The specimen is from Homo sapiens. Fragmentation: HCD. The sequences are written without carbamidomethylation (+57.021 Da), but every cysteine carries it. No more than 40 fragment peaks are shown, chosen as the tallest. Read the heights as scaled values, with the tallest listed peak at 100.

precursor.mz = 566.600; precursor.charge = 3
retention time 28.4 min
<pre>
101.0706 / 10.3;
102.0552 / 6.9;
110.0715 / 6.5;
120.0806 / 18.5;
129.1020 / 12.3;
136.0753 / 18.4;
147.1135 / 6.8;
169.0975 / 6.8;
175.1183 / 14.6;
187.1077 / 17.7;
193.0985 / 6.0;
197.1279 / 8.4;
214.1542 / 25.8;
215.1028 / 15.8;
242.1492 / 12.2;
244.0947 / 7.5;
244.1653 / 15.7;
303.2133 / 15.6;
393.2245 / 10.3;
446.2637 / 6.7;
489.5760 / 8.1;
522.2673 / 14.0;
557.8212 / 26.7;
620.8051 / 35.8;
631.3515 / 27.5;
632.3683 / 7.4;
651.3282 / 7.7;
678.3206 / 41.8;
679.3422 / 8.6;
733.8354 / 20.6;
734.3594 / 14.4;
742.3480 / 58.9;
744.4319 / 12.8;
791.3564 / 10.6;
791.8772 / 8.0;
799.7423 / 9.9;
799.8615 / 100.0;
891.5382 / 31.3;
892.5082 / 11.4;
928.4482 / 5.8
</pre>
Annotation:
m/z 101.0706: imm. Q
m/z 102.0552: imm. E
m/z 120.0806: imm. F
m/z 136.0753: imm. Y
m/z 175.1183: y1
m/z 187.1077: a2
m/z 215.1028: b2
m/z 244.0947: internal-DQ
m/z 393.2245: y3
m/z 522.2673: y4
m/z 620.8051: y10²⁺
m/z 678.3206: y11²⁺
m/z 733.8354: y12-NH3²⁺
m/z 742.3480: y12²⁺
m/z 791.3564: y13-NH3²⁺
m/z 799.8615: y13²⁺
Peptide: VDQDGRVNYEEFAR
Match probability: 99%
Modifications: none; Formula: C72H108N22O26; Share of listed intensity explained: 57%; Bonds covered: 7 of 13; Measured neutral mass: 1696.778 Da; Order taken from the database: G5-E10, F12-A13